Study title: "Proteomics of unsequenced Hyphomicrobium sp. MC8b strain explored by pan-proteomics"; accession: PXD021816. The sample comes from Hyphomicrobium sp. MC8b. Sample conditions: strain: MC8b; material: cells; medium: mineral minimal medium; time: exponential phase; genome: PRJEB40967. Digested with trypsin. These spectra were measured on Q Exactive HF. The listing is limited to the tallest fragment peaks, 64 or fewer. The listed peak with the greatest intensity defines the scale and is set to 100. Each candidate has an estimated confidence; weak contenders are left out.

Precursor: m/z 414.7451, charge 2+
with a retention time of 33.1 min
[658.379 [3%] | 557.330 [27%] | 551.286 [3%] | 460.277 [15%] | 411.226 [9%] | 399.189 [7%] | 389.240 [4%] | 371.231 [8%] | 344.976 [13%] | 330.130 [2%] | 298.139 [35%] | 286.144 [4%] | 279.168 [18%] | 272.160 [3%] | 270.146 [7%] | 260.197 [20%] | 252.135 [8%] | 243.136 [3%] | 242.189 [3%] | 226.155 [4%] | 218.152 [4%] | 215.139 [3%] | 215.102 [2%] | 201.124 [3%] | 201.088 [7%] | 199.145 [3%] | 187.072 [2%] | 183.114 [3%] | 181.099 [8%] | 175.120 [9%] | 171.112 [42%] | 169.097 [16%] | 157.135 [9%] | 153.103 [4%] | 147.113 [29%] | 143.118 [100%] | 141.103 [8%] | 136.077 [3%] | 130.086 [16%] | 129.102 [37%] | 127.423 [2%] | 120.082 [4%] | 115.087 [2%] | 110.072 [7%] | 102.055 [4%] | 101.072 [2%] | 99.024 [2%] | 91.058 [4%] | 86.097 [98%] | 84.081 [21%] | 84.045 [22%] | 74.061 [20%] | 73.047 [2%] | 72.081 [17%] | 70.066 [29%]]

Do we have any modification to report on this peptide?
No, there is none to report.

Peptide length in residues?
8 residues in total.

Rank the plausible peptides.
  GLTPAELK	very strong, 99%

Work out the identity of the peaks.
70.066 immonium P
74.061 immonium T
84.045 immonium E-H2O
84.081 immonium K-NH3
86.097 immonium L/I
102.055 immonium E
129.102 y1-H2O
130.086 y1-NH3
141.103 PA-CO internal
143.118 a2
147.113 y1
153.103 b2-H2O
169.097 PA internal
171.112 b2
201.088 AE internal
215.139 LT internal
243.136 EL internal
252.135 TPA-H2O internal
260.197 y2
270.146 TPA internal
272.160 b3
279.168 y5++
298.139 PAE internal
371.231 y3-H2O
389.240 y3
399.189 TPAE internal
411.226 PAEL internal
460.277 y4
551.286 b6-H2O
557.330 y5
658.379 y6

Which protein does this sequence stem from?
Alpha-2-macroglobulin (HYPDE_22753, N0B203, Hyphomicrobium denitrificans), residues 1555 to 1562.

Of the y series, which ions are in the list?
y1, y2, y3, y4, y5 and y6.

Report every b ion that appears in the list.
b2 and b3.

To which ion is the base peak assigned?
The ion a2 gives the peak at m/z 143.118; it corresponds to the first 2 residues (GL), charge 1+, minus CO.